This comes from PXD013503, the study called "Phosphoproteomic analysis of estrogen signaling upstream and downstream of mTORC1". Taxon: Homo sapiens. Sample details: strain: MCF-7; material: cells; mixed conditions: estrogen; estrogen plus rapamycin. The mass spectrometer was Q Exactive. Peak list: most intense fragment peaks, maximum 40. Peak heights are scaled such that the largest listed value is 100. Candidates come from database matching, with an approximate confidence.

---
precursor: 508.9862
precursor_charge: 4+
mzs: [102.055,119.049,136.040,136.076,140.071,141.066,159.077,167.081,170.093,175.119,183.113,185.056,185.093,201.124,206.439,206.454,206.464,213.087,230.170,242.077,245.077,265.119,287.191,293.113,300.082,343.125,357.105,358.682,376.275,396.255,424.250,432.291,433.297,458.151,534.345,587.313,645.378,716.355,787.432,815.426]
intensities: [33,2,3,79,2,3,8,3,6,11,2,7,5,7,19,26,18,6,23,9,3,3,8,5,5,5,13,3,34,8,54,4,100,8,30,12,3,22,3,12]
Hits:
#1 [+229.1629]-GHYEVTGS[+79.9663]DDETGK[+229.1629] 0.65
#2 [+229.1629]-GHYEVT[+79.9663]GSDDETGK[+229.1629] 0.30
Protein match: Neuroblast differentiation-associated protein AHNAK (AHNAK, Q09666) | Precursor neutral mass: 2031.916 Da
Peak assignments, assuming the first:
y1 +K[+229.1629] 376.275
y2 +G 433.297
y3 +T 534.345
b1 +[+229.1629]-G 287.191
b2 +H 424.250
b3 +Y 587.313
b4 +E 716.355
b4++ 358.682
b5 +V 815.426
y4-H2O 645.378
a2 396.255
a5 787.432
internal TG-H2O 141.066
internal TG 159.077
internal VT-H2O 183.113
internal VT 201.124
internal DE 245.077
internal YE-CO 265.119
internal YE 293.113
E immonium 102.055
Y immonium 136.076
cleaved tag 230.170